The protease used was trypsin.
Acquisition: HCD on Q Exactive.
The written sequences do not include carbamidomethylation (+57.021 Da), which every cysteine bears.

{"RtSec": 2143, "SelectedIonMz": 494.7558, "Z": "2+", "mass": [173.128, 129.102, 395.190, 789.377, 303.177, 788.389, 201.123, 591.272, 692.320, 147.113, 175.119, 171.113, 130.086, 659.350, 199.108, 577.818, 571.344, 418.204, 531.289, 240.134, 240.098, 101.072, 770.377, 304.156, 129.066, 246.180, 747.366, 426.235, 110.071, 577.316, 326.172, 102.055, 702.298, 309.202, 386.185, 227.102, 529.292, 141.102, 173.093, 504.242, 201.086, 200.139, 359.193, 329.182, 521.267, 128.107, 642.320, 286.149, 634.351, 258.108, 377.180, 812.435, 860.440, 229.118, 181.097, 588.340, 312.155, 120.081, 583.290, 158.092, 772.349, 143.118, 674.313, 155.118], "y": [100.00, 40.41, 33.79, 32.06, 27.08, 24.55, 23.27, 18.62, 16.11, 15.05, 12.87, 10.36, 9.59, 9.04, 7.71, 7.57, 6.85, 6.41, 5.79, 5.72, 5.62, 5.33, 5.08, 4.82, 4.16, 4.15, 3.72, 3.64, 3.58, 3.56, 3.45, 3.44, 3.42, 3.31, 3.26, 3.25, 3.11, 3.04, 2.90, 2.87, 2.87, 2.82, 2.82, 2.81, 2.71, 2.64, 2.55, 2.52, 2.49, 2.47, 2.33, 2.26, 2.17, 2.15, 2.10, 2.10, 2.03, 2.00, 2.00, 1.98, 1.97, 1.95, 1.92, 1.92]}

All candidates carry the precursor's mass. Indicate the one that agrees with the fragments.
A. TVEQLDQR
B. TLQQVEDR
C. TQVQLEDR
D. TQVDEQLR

A
Matches (b and y ions) = 7 for A, 1 for B, 2 for C and 2 for D.

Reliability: confident, 99%
Fragment assignments: 101.072 = imm(Q) | 102.055 = imm(E) | 158.092 = y1-NH3 | 173.128 = a2 | 175.119 = y1 | 201.123 = b2 | 229.118 = internal VE | 240.098 = internal EQ-H2O | 258.108 = internal EQ | 286.149 = y2-NH3 | 303.177 = y2 | 312.155 = b3-H2O | 386.185 = y6-NH3++ | 418.204 = y3 | 531.289 = y4 | 642.320 = y5-NH3 | 659.350 = y5 | 770.377 = y6-H2O | 788.389 = y6